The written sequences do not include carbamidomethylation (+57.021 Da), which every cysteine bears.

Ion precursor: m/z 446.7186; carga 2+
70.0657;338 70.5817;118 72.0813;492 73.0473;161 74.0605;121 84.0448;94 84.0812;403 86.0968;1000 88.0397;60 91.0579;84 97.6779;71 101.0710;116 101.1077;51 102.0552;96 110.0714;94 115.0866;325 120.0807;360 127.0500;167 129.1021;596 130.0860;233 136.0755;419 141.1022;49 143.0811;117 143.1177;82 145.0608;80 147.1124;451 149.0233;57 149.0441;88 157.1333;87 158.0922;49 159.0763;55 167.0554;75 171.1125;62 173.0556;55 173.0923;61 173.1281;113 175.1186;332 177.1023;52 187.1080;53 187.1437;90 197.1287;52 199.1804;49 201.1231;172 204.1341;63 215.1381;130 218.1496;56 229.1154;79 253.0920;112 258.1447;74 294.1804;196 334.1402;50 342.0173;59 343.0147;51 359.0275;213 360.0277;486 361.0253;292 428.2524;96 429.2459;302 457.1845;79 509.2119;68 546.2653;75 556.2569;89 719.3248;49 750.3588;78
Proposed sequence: AAGFHN(+0.98)FK
How sure: low, 55%
Annotated peaks: y1 147.1124; y2 294.1804; y4 546.2653; y6 750.3588; b2 143.0811; y1-H2O 129.1021; y1-NH3 130.0860; a2 115.0866; Imm-K-NH3 84.0812; Imm-K 101.1077; Imm-H 110.0714; Imm-F 120.0807

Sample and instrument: The peptides result from digestion with trypsin. Acquisition: HCD on Q Exactive Plus.